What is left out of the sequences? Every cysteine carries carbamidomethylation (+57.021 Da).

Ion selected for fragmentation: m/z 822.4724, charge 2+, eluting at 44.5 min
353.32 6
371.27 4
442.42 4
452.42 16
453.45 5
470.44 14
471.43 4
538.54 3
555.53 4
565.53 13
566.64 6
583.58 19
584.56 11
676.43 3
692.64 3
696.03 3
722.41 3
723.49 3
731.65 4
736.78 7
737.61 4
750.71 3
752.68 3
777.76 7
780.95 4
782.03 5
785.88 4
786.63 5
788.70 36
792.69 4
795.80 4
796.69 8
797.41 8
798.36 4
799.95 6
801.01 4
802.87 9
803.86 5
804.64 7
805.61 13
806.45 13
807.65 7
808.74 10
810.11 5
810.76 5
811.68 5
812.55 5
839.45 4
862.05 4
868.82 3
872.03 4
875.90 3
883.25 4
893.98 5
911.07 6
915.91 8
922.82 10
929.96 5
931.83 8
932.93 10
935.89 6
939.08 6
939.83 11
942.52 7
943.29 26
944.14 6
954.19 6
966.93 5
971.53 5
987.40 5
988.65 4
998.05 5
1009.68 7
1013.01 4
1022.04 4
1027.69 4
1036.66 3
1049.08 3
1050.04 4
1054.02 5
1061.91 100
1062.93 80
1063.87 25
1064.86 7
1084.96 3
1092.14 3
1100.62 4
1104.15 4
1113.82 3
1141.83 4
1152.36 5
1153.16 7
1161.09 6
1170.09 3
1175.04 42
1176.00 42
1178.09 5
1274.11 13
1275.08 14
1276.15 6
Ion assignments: 736.78 [y6], 1061.91 [y9 +PDI], 1175.04 [y10 +I], 1274.11 [y11 +V], 470.44 [b5], 583.58 [b6 +I], 795.80 [b8 +PD], 452.42 [b5-H2O], 565.53 [b6-H2O], 777.76 [b8-H2O], 453.45 [b5-H2O isotope], 471.43 [b5 isotope], 566.64 [b6-H2O isotope], 1062.93 [y9 isotope]
Shortlist:
* SLGLVIPDITFELAR	probable
Modifications: none
Elemental formula: C76H126N18O22
Error: +0.5 ppm
Share of listed intensity explained: 37%
Bonds covered: 5 of 14
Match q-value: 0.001
Protein match: Ribonucleoside-diphosphate reductase (TS59_0936, A0AAE2EI24)
Position in protein: 287-301
Peptide ends: one end was not made by the enzyme

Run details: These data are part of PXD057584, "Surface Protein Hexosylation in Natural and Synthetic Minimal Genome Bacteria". The study's record names Mycoplasmoides genitalium G37 and Mycoplasma mycoides subsp. capri str. GM12. Stationary-phase cells grown in SP4 with maltose, PBS-washed, osmotically lysed, membranes pelleted at 36,000 x g; Rapigest, reduction/alkylation, trypsin/Lys-C digest, C18 cleanup; nanoLC C18 on Orbitrap Velos Pro, top-18 CID DDA. Sample details: strain: JCVI-Syn3A; material: membrane-enriched cell fraction; genotype: synthetic minimal genome; medium: SP4 medium with 3 mg/mL maltose; time: stationary phase; extract: trypsin/Lys-C digest, C18 cleanup. Protease for the digest: trypsin. Instrument: LTQ Orbitrap Velos Pro. Fragments were measured at unit resolution, so match them within 0.5 m/z.